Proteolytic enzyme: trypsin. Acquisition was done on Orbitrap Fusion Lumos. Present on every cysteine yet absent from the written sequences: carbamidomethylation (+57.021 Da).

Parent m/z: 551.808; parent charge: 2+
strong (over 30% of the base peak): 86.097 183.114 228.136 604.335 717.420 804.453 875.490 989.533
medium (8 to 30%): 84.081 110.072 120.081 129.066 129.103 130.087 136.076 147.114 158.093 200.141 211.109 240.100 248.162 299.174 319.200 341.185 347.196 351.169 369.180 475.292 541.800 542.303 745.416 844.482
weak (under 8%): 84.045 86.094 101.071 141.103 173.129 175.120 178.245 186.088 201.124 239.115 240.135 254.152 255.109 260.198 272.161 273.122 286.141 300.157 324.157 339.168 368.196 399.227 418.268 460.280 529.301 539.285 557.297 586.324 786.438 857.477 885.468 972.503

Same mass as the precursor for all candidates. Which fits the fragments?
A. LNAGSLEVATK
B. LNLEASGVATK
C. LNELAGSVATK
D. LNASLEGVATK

LNASLEGVATK, labeled D.

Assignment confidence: very strong, 99%
Identified fragments:
84.045 → imm. E-H2O
84.081 → imm. K-NH3
86.097 → imm. L/I
129.103 → y1-H2O+
130.087 → y1-NH3+
147.114 → y1+
158.093 → int(NA-CO)
173.129 → int(SL-CO)
183.114 → int(SL-H2O)
186.088 → int(NA)
200.141 → a2+
201.124 → int(SL)
211.109 → b2-NH3+
228.136 → b2+
248.162 → y2+
254.152 → int(ASL-H2O)
255.109 → int(NAS-H2O)
272.161 → int(ASL)
273.122 → int(NAS)
286.141 → int(EGV)
299.174 → b3+
300.157 → int(LEG)
319.200 → y3+
368.196 → b4-H2O+
369.180 → b4-NH3+
399.227 → int(LEGV)
418.268 → y4+
475.292 → y5+
586.324 → y6-H2O+
604.335 → y6+
717.420 → y7+
786.438 → y8-H2O+
804.453 → y8+
857.477 → y9-H2O+
875.490 → y9+
972.503 → y10-NH3+
989.533 → y10+